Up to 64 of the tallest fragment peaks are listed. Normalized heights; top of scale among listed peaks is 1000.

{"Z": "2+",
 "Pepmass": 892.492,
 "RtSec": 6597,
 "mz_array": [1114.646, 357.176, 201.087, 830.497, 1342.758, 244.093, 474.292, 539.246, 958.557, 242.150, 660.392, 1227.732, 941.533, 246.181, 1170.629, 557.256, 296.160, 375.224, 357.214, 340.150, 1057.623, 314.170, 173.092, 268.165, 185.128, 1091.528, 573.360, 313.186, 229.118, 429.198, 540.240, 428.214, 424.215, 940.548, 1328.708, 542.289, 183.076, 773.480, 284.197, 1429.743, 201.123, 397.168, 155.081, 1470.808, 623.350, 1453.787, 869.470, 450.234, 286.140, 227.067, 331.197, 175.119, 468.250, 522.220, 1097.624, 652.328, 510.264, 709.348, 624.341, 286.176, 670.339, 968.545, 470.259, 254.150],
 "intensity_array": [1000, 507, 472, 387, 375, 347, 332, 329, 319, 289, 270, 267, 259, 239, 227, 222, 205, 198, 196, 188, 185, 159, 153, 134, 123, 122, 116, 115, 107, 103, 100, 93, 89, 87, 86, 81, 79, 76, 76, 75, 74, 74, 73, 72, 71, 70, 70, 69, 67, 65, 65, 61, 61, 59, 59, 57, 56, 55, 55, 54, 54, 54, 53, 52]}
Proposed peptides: {"EALQDIGVQGLSVVEVK": "99%"}
PTMs: none | Molecular formula: C78H134N20O27 | Protein match: Nitrogen regulatory protein P-II (glnB-1, Q5LR38) | Position in protein: 18-34 | Protein's organism: Ruegeria pomeroyi | Neutral mass: 1782.969 Da | Order taken from the database: E1-A2, V16-K17
Fragment matches:
- y(2), 246.181
- y(3), 375.224
- y(4), 474.292
- y(5), 573.360
- y(6), 660.392
- y(7), 773.480
- y(8), 830.497
- y(9), 958.557
- y(10), 1057.623
- y(11), 1114.646
- y(12), 1227.732
- y(13), 1342.758
- y(14), 1470.808
- b(2), 201.087
- b(3), 314.170
- b(5), 557.256
- b(6), 670.339
- y(3)-H2O, 357.214
- y(9)-H2O, 940.548
- y(9)-NH3, 941.533
- y(11)-NH3, 1097.624
- y(14)-NH3, 1453.787
- b(2)-H2O, 183.076
- b(3)-H2O, 296.160
- b(4)-H2O, 424.215
- b(5)-H2O, 539.246
- b(6)-H2O, 652.328
- b(7)-H2O, 709.348
- a(2), 173.092
- a(3), 286.176
- int(AL), 185.128
- int(LS), 201.123
- int(DI), 229.118
- int(LQ), 242.150
- int(QD), 244.093
- int(DIG), 286.140
- int(ALQ), 313.186
- int(LQD), 357.176
- int(ALQD), 428.214
- int(LQDI), 470.259

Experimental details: The study's record names Alteromonas macleodii and Ruegeria pomeroyi DSS-3. The sample: strain: DSS-3; material: cells; medium: acetate. The sample was digested using trypsin. The data come from Orbitrap Fusion.